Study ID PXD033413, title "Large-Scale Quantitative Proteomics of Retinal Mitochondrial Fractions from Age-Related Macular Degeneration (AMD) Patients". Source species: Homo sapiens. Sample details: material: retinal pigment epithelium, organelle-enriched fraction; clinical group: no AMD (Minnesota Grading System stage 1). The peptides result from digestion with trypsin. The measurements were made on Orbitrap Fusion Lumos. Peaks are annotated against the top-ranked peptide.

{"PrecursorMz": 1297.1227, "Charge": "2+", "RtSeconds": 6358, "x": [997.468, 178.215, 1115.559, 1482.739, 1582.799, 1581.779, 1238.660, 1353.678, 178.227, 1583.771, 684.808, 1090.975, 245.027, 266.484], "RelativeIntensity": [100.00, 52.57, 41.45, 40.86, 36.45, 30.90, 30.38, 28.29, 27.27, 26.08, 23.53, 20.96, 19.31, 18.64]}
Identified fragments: {"y8": 997.468, "y10": 1238.660, "y11": 1353.678, "y12": 1482.739, "y13": 1581.779, "y19^2": 1115.559}
Putative peptide: TFDPTTSYVVEDLKPNTEYAFR (probable, 90%)
Elemental formula: C118H173N27O39; Mass error: -2.9 ppm; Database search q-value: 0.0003; From protein: Receptor-type tyrosine-protein phosphatase S (PTPRS, Q13332); Location: 572-593; Organism: Homo sapiens; Residues whose order the peaks leave open: T1-D3, P4-V9, L13-K14, P15-R22